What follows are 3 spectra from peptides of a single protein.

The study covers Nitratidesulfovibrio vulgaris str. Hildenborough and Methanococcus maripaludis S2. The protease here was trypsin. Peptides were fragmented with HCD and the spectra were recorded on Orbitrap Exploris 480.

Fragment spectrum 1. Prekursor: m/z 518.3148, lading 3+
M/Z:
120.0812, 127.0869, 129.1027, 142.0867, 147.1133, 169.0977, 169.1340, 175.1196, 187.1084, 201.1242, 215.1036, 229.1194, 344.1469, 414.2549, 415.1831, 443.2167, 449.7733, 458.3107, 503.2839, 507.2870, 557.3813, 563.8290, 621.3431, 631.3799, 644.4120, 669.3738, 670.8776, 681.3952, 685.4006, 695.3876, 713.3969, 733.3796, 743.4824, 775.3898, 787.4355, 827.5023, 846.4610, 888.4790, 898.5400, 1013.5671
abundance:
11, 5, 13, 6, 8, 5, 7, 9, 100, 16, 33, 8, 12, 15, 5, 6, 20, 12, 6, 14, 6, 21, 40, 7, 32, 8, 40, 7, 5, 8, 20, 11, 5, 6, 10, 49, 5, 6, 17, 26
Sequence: LVRADGTPVSVVALR
Match probability: 99%
Peak labels: 175.12 is y1 | 458.31 is y4 | 557.38 is y5 | 644.41 is y6 | 681.40 is b14-17^2 | 685.40 is a7 | 695.39 is b7-18 | 713.40 is b7 | 743.48 is y7
Probable co-eluting peptide: DVVDIDAPVKENLK (3+, m/z 518.96): 147.11 is y1 | 215.10 is b2 | 503.28 is y4 | 631.38 is y5 | 827.50 is y7 | 898.54 is y8 | 1013.57 is y9

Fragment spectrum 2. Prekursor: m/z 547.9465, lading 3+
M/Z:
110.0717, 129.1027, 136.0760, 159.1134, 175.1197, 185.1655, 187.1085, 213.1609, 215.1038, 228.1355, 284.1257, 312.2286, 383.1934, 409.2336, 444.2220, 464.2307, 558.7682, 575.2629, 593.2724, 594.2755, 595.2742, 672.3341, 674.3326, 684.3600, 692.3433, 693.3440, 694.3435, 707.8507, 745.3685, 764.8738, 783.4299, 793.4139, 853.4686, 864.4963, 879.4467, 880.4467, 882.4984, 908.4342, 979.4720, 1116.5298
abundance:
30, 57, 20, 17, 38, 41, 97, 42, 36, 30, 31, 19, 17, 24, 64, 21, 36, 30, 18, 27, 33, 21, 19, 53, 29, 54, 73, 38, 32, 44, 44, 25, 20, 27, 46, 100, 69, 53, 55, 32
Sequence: INAGAVHAYAVMPGDR
Match probability: 99%
Peak labels: 110.07 is imm H | 136.08 is imm Y | 175.12 is y1 | 228.14 is b2 | 444.22 is y4 | 558.77 is y10^2 | 575.26 is y5 | 672.33 is y13^2 | 674.33 is y6 | 707.85 is y14^2 | 745.37 is y7 | 764.87 is y15^2 | 879.45 is b9-18 | 908.43 is y8 | 979.47 is y9 | 1116.53 is y10
Probable co-eluting peptide: LVVVFQPHR (2+, m/z 547.83): 213.16 is b2 | 312.23 is b3 | 409.23 is y3 | 684.36 is y5 | 783.43 is y6 | 882.50 is y7

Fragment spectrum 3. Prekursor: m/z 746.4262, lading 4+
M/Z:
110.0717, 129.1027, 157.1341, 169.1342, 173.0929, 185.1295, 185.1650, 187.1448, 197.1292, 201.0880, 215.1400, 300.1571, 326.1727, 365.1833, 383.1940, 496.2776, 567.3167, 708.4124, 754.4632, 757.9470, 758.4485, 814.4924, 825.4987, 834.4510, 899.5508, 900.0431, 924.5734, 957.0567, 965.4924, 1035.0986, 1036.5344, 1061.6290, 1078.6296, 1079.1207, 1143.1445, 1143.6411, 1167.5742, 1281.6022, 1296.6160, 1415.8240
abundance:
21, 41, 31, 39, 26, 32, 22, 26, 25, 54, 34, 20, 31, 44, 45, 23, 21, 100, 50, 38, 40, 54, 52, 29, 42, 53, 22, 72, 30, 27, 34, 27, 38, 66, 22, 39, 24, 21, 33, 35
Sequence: EAVTLALESGVDGIIVPEKHVAPVQALAR
Match probability: 99%
Peak labels: 110.07 is imm H | 157.13 is int LA-28 | 169.13 is int VP-28 | 173.09 is a2 | 185.13 is int LA | 187.14 is int TL-28 | 197.13 is int VP | 201.09 is b2 | 215.14 is int TL | 300.16 is b3 | 326.17 is int VPE | 383.19 is b4-18 | 496.28 is b5-18 | 567.32 is b6-18 | 708.41 is y13^2 | 754.46 is y7 | 757.95 is y14^2 | 758.45 is y14^2+i | 814.49 is y15^2 | 825.50 is y8 | 899.55 is y17^2 | 924.57 is y9 | 957.06 is y18^2 | 1035.10 is y20^2 | 1061.63 is y10 | 1078.63 is y21^2 | 1143.14 is y22^2 | 1143.64 is y22^2+i | 1415.82 is y13

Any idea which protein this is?
Predicted 3-dehydroquinate synthase (DVU_0461, Q72EV7, Nitratidesulfovibrio vulgaris).

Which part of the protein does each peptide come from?
EAVTLALESGVDGIIVPEKHVAPVQALAR (14-42), INAGAVHAYAVMPGDR (206-221), LVRADGTPVSVVALR (282-296).

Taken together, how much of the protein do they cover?
Coverage: 60 of 323 residues, 19%.